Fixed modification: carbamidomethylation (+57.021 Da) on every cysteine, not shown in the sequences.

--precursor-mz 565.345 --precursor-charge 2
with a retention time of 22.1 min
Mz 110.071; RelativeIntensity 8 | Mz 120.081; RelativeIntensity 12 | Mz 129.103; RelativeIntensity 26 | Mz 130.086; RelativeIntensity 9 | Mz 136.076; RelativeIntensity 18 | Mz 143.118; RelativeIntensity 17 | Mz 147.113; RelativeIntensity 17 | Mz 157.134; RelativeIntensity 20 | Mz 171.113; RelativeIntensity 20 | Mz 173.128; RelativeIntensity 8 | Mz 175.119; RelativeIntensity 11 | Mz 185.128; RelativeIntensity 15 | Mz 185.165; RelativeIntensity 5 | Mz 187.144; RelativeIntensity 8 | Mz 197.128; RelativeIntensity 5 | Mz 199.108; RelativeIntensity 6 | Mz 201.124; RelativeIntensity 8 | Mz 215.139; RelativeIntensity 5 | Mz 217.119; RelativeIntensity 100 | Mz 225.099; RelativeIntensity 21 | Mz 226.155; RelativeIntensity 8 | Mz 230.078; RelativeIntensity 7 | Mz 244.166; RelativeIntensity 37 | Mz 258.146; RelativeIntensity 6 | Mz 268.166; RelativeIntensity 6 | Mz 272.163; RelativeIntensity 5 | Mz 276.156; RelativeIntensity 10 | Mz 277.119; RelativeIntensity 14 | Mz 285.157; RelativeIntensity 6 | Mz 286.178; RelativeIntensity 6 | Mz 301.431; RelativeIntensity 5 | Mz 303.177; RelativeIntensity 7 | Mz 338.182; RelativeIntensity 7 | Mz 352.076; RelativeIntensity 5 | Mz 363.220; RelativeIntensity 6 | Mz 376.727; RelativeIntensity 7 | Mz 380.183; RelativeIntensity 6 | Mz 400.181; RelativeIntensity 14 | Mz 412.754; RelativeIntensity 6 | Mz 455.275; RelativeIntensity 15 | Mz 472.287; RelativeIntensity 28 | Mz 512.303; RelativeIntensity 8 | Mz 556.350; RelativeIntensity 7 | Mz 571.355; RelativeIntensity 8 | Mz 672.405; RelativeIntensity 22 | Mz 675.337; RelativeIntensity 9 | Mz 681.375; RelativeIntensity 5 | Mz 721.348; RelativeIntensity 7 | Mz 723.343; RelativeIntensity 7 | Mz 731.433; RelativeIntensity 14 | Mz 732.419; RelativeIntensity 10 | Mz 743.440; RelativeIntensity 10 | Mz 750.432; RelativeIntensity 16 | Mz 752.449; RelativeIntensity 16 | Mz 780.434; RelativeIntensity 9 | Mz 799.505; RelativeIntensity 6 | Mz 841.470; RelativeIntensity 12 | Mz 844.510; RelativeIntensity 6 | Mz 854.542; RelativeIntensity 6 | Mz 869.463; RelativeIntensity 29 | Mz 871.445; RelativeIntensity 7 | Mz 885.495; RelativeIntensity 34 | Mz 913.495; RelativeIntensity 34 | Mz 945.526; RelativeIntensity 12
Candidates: {"LATLVLKDEK": "probable"}
Formula: C51H92N12O16 | Monoisotopic mass: 1128.6754 Da | Matched intensity: 18% | Backbone bonds with an ion: 5 of 9 | Measured neutral mass: 1128.675 Da
Ion assignments:
147.113	y1
276.156	y2
731.433	y6
844.510	y7
185.128	b2
286.178	b3
854.542	b8
129.103	y1-H2O
130.086	y1-NH3
258.146	y2-H2O
268.166	b3-H2O
157.134	a2
556.350	p-H2O++

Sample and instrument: Organism: Danio rerio. Conditions of this sample: material: gastrointestinal tract. Protease: trypsin. MS instrument: Q Exactive HF | fragmentation: HCD.